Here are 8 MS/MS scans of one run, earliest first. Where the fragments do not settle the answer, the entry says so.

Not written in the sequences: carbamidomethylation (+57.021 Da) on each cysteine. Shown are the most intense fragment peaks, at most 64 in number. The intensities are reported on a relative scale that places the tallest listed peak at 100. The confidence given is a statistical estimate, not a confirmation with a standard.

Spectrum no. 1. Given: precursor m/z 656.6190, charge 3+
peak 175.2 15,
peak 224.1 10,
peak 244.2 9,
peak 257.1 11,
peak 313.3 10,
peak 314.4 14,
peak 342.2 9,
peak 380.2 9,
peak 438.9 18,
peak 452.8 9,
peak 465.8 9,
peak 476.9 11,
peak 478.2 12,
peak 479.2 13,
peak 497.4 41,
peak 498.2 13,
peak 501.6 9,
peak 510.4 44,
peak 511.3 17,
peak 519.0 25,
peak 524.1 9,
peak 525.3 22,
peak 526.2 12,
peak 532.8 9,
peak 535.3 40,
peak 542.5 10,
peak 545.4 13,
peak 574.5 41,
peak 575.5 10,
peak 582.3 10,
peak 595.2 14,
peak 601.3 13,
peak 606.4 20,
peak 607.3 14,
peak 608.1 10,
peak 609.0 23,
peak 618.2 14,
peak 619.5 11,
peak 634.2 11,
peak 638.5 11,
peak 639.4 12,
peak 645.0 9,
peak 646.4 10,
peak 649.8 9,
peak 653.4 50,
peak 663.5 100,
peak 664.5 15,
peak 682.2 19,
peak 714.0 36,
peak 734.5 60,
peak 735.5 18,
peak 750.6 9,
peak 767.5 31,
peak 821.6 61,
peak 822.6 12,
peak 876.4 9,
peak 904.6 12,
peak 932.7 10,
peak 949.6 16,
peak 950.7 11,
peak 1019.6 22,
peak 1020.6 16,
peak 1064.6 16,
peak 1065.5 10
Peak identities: 175.2 = y1+, 535.3 = y5+, 606.4 = y6+, 663.5 = y7+, 734.5 = y8+, 821.6 = y9+, 949.6 = y10+, 1064.6 = y11+, 714.0 = y15++, 542.5 = b4+, 767.5 = b7+, 452.8 = b8++, 1019.6 = b9+, 510.4 = b9++, 574.5 = b10++, 618.2 = b11++, 682.2 = b13++, 609.0 = b11-H2O++, 653.4 = b5+ or b12++, 904.6 = y18++ or b8+, 664.5 = y7+ isotope, 735.5 = y8+ isotope, 822.6 = y9+ isotope, 950.7 = y10+ isotope, 1020.6 = b9+ isotope, 1065.5 = y11+ isotope
Likeliest peptide: CPFHQ(-nh3)GGHDQSAGAGTTTR (prob. 0.65) / anything else (prob. 0.35)

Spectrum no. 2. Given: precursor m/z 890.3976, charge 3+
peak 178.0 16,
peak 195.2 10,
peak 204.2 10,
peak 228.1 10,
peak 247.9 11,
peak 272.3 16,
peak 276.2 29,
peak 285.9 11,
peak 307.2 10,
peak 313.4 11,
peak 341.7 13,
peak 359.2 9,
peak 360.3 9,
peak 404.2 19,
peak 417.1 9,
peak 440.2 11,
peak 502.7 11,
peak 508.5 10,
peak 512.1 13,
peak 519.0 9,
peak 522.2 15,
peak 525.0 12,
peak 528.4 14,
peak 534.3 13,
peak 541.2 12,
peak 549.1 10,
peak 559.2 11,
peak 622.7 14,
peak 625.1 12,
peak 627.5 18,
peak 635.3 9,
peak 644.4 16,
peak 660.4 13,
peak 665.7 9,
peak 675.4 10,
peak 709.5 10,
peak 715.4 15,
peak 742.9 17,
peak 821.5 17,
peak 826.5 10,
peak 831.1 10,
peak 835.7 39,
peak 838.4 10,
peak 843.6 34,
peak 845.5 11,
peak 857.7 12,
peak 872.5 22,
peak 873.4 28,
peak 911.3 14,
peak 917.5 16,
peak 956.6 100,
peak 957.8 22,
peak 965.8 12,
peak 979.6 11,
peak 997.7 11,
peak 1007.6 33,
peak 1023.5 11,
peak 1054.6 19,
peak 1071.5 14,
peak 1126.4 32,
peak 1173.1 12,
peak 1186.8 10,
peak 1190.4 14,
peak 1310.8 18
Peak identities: 440.2 = y3+, 644.4 = y5+, 956.6 = y8+, 1071.5 = y9+, 997.7 = y17++, 665.7 = y17+++, 1126.4 = y19++, 1190.4 = y20++, 675.4 = b6+, 627.5 = y5-NH3+, 1054.6 = y9-NH3+, 272.3 = b3-H2O+, 957.8 = y8+ isotope
Likeliest peptide: AAFQEQTTSNYQNNDPNTGFQHR via the M+1 peak (prob. 0.65) / anything else (prob. 0.35)

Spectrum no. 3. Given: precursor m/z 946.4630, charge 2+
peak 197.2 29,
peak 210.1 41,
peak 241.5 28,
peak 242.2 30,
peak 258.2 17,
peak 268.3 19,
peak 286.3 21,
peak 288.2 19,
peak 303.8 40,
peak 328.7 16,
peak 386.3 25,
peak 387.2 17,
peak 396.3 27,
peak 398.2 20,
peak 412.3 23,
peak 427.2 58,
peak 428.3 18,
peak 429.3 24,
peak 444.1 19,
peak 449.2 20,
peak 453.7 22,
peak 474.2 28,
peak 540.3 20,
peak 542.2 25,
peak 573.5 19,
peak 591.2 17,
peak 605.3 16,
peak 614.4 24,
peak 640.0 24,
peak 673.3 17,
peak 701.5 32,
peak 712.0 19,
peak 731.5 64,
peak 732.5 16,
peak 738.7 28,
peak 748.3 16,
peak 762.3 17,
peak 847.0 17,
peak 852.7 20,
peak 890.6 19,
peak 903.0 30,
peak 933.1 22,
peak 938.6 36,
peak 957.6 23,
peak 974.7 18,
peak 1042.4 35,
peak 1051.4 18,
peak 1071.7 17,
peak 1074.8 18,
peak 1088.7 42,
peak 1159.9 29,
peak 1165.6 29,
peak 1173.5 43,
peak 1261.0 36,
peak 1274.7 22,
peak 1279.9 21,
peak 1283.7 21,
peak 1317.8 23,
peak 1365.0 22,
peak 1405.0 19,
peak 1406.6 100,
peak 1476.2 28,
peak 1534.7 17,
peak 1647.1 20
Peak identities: 731.5 = y7+, 974.7 = y9+, 1088.7 = y10+, 1159.9 = y11+, 1261.0 = y12+, 1317.8 = y13+, 1405.0 = y14+, 1476.2 = y15+, 738.7 = y15++, 286.3 = b3+, 1647.1 = b17+, 1071.7 = y10-NH3+, 268.3 = b3-H2O+, 614.4 = b7-H2O+, 732.5 = y7+ isotope
Likeliest peptide: IN(deam)GMASGTANQDVTALTAR (prob. 0.95)

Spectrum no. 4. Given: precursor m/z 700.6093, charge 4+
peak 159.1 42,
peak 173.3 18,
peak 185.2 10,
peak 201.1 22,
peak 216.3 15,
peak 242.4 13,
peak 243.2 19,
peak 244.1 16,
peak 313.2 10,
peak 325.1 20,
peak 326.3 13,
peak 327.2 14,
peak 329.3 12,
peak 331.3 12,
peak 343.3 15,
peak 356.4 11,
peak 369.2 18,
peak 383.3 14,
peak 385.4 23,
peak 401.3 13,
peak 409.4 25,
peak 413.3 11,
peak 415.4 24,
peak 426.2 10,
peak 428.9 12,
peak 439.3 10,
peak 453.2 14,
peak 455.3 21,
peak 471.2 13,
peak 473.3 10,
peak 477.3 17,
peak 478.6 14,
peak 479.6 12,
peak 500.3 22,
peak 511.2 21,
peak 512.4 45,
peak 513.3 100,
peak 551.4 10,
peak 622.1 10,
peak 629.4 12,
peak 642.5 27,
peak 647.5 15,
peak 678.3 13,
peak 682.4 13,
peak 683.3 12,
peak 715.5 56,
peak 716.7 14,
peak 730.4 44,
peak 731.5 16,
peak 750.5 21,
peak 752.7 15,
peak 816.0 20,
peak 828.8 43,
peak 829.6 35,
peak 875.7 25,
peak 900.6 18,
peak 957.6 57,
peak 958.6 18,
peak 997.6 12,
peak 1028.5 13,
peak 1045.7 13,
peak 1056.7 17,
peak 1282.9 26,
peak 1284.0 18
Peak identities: 343.3 = y3+, 715.5 = y6+, 1056.7 = y9+, 1282.9 = y11+, 401.3 = b3+, 629.4 = b5+, 730.4 = b6+, 900.6 = b8+, 383.3 = b3-H2O+, 500.3 = b4+ or y13+++, 828.8 = y15++ or y7+, 957.6 = y8+ or b9+, 159.1 = W immonium, 716.7 = y6+ isotope, 731.5 = b6+ isotope, 1284.0 = y11+ isotope
Likeliest peptide: REDVETVAGWSATNPEVEIPFKPAR via the M+1 peak (prob. 0.99)

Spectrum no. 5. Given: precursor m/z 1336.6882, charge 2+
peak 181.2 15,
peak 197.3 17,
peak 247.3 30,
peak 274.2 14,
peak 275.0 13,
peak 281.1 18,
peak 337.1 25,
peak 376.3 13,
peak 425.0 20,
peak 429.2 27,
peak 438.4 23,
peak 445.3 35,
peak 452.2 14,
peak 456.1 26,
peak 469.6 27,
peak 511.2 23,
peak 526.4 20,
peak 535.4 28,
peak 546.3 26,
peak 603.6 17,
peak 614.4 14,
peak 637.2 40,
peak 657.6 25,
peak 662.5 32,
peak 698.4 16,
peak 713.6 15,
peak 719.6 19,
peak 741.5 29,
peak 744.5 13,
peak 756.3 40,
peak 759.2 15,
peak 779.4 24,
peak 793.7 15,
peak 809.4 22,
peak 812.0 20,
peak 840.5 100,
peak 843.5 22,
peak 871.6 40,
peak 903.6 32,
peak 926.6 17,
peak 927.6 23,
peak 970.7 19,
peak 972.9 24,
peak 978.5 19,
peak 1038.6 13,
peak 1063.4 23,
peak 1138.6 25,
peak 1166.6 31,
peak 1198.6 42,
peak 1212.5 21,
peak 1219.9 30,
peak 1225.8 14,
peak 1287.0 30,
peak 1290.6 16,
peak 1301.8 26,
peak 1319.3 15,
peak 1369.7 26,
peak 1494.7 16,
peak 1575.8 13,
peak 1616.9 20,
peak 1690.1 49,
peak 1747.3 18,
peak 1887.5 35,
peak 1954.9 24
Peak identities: 871.6 = y8+, 970.7 = y9+, 1287.0 = y13+, 1616.9 = y16+, 809.4 = y16++, 1887.5 = y20+, 469.6 = b4+, 927.6 = b9+, 1038.6 = b11-NH3+
Likeliest peptide: QQVISDNAAGANDTGSTAVQVALLTAR via the M+1 peak (prob. 0.50) / anything else (prob. 0.50)

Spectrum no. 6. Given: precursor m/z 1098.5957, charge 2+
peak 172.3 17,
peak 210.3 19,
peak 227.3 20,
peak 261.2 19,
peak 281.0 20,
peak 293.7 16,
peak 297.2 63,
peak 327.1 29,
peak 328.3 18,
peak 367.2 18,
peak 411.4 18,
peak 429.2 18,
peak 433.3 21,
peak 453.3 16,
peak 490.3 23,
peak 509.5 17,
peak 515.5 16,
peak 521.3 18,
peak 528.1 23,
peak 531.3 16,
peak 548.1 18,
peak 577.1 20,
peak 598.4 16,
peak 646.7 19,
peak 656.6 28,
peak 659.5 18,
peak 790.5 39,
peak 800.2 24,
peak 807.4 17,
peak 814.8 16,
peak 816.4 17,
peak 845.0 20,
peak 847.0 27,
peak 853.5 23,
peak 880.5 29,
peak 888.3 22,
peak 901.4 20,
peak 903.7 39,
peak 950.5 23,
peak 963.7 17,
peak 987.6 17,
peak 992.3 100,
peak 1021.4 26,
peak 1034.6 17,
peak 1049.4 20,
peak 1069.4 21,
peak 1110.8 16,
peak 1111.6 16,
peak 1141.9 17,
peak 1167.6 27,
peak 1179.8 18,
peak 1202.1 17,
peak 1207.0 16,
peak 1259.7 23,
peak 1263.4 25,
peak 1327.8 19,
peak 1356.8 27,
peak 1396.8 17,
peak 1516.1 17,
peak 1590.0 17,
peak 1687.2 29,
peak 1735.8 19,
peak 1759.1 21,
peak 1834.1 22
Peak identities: 433.3 = y4+, 790.5 = y8+, 903.7 = y9+, 1590.0 = y15+, 1687.2 = y16+, 992.3 = y19++, 509.5 = b5+, 1179.8 = b11+, 328.3 = y3-H2O+
Likeliest peptide: LVPQAPTTWNALLSAAQSAQK via the M+1 peak (prob. 0.55) / anything else (prob. 0.45)

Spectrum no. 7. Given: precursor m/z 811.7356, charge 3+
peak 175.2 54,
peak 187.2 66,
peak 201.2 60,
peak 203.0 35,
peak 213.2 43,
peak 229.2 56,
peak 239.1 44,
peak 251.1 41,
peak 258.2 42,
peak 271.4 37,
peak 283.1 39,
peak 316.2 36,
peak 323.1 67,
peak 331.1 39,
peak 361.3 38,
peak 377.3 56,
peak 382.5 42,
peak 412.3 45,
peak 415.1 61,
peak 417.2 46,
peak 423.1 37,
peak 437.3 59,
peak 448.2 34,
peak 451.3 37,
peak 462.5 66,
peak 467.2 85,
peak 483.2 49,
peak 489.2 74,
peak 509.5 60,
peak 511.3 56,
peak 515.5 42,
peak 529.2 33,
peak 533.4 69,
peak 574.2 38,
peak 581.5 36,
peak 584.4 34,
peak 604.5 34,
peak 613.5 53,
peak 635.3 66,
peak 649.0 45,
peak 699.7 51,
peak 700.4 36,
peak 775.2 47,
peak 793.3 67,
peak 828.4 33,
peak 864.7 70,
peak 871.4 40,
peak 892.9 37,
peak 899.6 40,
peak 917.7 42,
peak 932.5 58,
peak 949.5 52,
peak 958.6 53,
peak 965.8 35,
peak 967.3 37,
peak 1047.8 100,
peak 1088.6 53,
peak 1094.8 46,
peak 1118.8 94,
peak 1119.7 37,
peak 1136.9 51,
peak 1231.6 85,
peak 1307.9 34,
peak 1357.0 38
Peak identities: 361.3 = y3+, 462.5 = y4+, 533.4 = y5+, 604.5 = y6+, 932.5 = y9+, 1047.8 = y10+, 1118.8 = y11+, 1231.6 = y12+, 1088.6 = b12+, 175.2 = y1+ or a2+, 1119.7 = y11+ isotope
Likeliest peptide: TTNAAGESALGDLIADSQLAATADR via the M+1 peak (prob. 0.99)

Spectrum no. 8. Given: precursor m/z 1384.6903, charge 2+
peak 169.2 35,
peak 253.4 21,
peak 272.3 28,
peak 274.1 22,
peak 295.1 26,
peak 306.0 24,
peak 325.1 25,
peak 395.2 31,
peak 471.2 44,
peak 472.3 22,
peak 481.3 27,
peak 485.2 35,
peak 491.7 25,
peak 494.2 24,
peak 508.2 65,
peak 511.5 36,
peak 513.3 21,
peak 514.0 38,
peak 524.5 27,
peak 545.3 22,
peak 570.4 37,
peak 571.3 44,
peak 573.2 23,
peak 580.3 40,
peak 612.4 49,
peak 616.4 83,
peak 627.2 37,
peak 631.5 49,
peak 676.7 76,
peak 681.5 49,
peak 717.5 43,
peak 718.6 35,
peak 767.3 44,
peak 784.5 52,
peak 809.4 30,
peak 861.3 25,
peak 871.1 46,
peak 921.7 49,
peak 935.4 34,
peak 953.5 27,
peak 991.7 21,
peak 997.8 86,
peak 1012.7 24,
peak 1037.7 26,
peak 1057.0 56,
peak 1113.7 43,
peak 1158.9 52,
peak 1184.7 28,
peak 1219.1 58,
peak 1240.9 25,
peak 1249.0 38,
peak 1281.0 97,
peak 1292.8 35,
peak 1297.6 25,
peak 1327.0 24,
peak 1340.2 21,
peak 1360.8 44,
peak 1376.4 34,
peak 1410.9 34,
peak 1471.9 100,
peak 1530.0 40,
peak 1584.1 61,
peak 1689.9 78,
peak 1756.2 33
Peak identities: 545.3 = y5+, 616.4 = y6+, 1584.1 = y15+, 1756.2 = y17+, 935.4 = y18++, 485.2 = b6+, 784.5 = b10+, 1012.7 = b12+, 1113.7 = b13+, 1184.7 = b14+, 1297.6 = b15+, 1410.9 = b16+, 524.5 = b7-H2O+
Likeliest peptide: LGAGDAGGNADITAILEAPSIEDAEVAAR via the M+1 peak (prob. 0.80) / anything else (prob. 0.20)

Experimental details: The protease used was trypsin. Ions fragmented via HCD. Fragment m/z values are accurate only to about 0.5.